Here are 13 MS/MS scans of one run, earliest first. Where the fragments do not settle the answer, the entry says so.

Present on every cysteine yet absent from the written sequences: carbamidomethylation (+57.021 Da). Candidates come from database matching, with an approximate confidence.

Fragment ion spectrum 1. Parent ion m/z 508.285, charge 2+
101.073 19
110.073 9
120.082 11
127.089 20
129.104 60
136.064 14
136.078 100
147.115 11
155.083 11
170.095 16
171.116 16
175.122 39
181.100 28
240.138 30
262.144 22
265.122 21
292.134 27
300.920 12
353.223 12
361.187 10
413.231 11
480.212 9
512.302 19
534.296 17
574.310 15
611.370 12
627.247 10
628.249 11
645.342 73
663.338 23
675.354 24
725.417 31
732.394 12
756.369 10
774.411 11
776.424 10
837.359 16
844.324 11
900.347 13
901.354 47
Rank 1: (-17.03)-QKIESASAAK
P(correct): 90%
Assignments: y(1)-H2O (129.104), b(2) (240.138), y(7) (663.338), immonium Q (101.073), y(6) (534.296), b(3) (353.223), y(1) (147.115), y(8) (776.424)

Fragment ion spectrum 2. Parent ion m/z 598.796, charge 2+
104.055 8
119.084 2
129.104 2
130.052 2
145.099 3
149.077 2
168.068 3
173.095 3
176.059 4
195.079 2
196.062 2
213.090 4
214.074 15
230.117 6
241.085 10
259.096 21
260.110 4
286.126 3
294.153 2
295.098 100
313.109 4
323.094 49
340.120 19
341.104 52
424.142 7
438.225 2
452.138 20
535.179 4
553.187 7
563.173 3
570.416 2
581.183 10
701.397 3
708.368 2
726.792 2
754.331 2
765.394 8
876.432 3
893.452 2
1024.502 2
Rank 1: ATMQGTAELM(+15.99)K
P(correct): 90%
Assignments: immonium M (104.055), y(7) (765.394), y(7)-CH4SO (701.397), b(2) (173.095), y(8)-NH3 (876.432), b(3)-H2O (286.126), a(2) (145.099), y(2) (294.153), y(8)-H2O²⁺ (438.225), y(1)-H2O (129.104), y(9) (1024.502), y(8) (893.452), y(6) (708.368)

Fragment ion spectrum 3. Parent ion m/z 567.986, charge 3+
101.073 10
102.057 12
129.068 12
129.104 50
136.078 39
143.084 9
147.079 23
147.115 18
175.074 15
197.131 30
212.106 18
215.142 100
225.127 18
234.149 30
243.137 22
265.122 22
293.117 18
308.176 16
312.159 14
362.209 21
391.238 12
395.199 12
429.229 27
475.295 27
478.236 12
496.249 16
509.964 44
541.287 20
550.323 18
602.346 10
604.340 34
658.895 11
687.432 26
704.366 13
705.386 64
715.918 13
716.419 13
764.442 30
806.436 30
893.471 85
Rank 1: SSPNLTSEAKPAKPFK
P(correct): 90%
Assignments: y(1)-H2O (129.104), y(14)³⁺ (509.964), y(14)²⁺ (764.442), y(6) (687.432), a(2) (147.079), y(1) (147.115), b(2) (175.074), y(13)²⁺ iso1 (716.419), y(13)²⁺ (715.918), immonium E (102.057), y(3) (391.238), y(12)²⁺ (658.895), y(11)²⁺ (602.346)

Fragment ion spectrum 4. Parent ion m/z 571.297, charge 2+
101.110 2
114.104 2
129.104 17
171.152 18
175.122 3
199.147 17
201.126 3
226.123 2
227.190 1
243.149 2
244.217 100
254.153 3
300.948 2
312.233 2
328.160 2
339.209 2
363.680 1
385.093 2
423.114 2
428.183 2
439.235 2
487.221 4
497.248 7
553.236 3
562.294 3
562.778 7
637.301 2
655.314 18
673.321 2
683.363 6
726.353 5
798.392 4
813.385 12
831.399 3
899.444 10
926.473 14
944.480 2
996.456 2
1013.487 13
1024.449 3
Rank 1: KNTDLMTYR
P(correct): 99%
Assignments: y(8) (1013.487), y(7) (899.444), prec-NH3²⁺ (562.778), y(5) (683.363), y(6) (798.392), y(1) (175.122), prec-H2O²⁺ (562.294), b(2)-NH3 (226.123), b(2) (243.149), y(3) (439.235), y(8)-NH3 (996.456), a(1) (101.110)

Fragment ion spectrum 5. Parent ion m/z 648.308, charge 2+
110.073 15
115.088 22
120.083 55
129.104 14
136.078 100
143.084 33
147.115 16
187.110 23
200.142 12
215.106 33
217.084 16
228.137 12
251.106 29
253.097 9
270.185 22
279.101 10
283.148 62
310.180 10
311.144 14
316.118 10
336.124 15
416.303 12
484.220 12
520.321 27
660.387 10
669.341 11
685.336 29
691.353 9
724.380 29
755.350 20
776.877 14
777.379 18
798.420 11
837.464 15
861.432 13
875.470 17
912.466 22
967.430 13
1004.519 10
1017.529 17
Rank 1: DYGVEVEEEVK
P(correct): 90%
Assignments: immonium Y (136.078), a(2) (251.106), y(9) (1017.529), y(1) (147.115), b(3) (336.124), y(1)-H2O (129.104), y(7) (861.432), b(2) (279.101)

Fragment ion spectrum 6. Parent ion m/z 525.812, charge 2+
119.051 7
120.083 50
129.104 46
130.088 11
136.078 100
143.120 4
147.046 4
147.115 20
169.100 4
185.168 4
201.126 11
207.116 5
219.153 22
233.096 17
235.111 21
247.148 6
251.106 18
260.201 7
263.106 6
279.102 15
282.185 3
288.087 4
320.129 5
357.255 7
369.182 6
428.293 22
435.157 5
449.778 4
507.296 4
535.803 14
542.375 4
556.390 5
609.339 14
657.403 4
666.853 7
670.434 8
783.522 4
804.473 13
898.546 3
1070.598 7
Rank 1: FVFDGKPLK
P(correct): 99%
Assignments: immonium F (120.083), y(1)-H2O (129.104), a(2) (219.153), y(1) (147.115), y(7) (804.473), y(1)-NH3 (130.088), y(3) (357.255), y(2) (260.201), b(2) (247.148), internal FDG (320.129), y(5) (542.375), y(6) (657.403)

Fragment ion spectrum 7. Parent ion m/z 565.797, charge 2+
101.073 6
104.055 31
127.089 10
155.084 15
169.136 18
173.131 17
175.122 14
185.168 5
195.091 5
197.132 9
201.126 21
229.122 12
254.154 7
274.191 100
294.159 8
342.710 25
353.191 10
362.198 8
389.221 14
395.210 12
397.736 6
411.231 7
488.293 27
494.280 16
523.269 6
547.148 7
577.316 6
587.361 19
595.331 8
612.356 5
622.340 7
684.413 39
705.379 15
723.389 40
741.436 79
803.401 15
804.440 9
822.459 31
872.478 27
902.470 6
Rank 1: DLVSLDESPR
P(correct): 90%
Assignments: a(2) (201.126), y(7) (803.401), y(1) (175.122), b(2) (229.122), y(8) (902.470)

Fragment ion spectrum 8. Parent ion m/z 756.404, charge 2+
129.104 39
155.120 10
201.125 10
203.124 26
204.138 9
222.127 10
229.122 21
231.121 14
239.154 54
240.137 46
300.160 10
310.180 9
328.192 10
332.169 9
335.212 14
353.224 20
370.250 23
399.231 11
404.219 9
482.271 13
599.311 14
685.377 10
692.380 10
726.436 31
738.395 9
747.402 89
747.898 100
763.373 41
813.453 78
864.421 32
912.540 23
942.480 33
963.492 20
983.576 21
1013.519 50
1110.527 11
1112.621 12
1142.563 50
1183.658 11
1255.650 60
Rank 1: QKLEAEGAYFLSR
P(correct): 90%
Assignments: prec-NH3²⁺ (747.898), prec-H2O²⁺ (747.402), y(11) (1255.650), b(2)-H2O (239.154), y(9) (1013.519), y(10) (1142.563), b(2)-NH3 (240.137), y(8) (942.480), b(3) (370.250), b(3)-NH3 (353.224), b(4)-NH3 (482.271), y(5) (685.377), y(12)²⁺ (692.380), internal LS (201.125), b(7)-H2O (738.395)
Likely co-fragmented peptide: EVVAEAVSPAAAAAVR, charge 2, m/z 755.93; its peaks: b(2) (229.122), b(3) (328.192), b(4) (399.231), b(6) (599.311), y(8) (726.436), y(10) (912.540), y(11) (983.576), y(12) (1112.621), y(13) (1183.658)

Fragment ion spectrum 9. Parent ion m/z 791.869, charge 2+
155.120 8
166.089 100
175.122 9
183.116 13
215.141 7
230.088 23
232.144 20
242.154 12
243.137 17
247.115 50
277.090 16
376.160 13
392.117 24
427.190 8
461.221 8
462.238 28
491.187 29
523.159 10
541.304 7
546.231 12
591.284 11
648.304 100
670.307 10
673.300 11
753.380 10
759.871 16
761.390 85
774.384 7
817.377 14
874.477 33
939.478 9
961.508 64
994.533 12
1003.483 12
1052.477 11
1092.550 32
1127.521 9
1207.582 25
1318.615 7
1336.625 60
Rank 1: VM(+15.99)EDMSIIGETEGR
P(correct): 99%
Assignments: y(6) (648.304), y(7) (761.390), y(9) (961.508), y(12) (1336.625), b(2) (247.115), y(8) (874.477), y(10) (1092.550), b(4) (491.187), y(4) (462.238), y(11) (1207.582), internal M(+15.99)ED (392.117), y(2) (232.144), prec-CH4SO²⁺ (759.871), internal M(+15.99)E (277.090), b(2)-CH4SO (183.116), b(3) (376.160), y(5) (591.284), internal M(+15.99)EDM (523.159), y(1) (175.122), b(4)-CH4SO (427.190), y(12)-H2O (1318.615)

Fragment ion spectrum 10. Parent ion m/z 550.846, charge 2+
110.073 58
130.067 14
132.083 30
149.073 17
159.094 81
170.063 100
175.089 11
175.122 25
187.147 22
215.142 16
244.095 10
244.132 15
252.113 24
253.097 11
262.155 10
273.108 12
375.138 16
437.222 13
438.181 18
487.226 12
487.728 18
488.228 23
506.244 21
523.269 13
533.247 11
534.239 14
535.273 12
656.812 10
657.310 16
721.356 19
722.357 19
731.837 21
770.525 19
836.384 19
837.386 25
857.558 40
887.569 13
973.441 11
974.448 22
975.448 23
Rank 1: SGVSGAIIAVVK
P(correct): 60%
Lower-ranked matches: other (confidence 40%)
Assignments: y(9) (857.558), y(8) (770.525), b(3) (244.132)

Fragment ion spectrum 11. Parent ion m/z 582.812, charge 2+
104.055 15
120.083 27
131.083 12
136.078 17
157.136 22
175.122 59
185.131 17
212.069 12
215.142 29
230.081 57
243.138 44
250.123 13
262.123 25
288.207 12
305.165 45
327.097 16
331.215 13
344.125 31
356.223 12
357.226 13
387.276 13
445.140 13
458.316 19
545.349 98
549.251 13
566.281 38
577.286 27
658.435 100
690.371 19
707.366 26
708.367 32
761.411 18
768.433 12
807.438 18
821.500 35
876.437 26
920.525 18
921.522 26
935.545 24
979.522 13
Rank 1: DNNYLSAVIR
P(correct): 99%
Assignments: y(6) (658.435), y(5) (545.349), y(1) (175.122), b(2) (230.081), y(7) (821.500), b(3) (344.125), y(8) (935.545), y(4) (458.316), immonium Y (136.078), b(3)-NH3 (327.097), y(3) (387.276), y(2) (288.207), b(2)-H2O (212.069)

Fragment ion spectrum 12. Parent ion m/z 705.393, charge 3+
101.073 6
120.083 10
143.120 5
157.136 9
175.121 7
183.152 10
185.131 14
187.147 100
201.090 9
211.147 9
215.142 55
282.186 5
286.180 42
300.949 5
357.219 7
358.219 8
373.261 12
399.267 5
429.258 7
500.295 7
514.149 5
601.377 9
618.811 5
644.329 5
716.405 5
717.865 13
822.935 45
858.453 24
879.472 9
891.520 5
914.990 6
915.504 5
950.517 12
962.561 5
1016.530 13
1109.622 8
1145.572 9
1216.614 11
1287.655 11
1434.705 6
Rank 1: TLAIAPLFAAEHYDLDVVR
P(correct): 99%
Assignments: a(2) (187.147), b(2) (215.142), y(14)²⁺ (822.935), b(3) (286.180), y(15)²⁺ (858.453), internal LA (185.131), y(8) (1016.530), y(12)²⁺ (717.865), y(17)²⁺ (950.517), y(3) (373.261), y(10) (1216.614), y(11) (1287.655), immonium F (120.083), internal PL-CO (183.152), internal AE (201.090), internal PL (211.147), y(7) (879.472), internal LA-CO (157.136), y(9) (1145.572), y(5) (601.377), internal PLF (358.219), internal APLF (429.258), internal PLFAA (500.295), y(1) (175.121), y(16)²⁺ (914.990), b(4) (399.267), y(11)²⁺ (644.329), internal IAP (282.186), y(6) (716.405)

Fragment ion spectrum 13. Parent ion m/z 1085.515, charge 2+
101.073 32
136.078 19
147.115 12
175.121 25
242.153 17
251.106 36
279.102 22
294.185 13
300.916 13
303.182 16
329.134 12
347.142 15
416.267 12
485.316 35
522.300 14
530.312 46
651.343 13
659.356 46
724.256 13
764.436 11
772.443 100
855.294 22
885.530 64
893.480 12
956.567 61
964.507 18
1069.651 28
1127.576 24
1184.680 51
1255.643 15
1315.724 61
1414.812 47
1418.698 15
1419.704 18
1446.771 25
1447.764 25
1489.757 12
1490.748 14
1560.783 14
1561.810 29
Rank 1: DYSDDQMMDLAILENLQR
P(correct): 99%
Assignments: y(6) (772.443), y(7) (885.530), y(11) (1315.724), y(8) (956.567), y(10) (1184.680), y(5) (659.356), y(4) (530.312), a(2) (251.106), immonium Q (101.073), y(9) (1069.651), y(1) (175.121), y(12) iso1 (1447.764), y(12) (1446.771), b(7) (855.294), b(2) (279.102), immonium Y (136.078), internal LQ (242.153), y(2) (303.182), b(6) (724.256), y(3) (416.267)

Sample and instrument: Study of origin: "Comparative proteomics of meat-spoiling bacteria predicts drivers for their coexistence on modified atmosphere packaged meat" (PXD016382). Sample conditions: material: bacterial cells; medium: meat simulation medium; time: exponential growth phase. The protein sample was treated with trypsin for digestion. These are HCD spectra acquired on Q Exactive HF-X.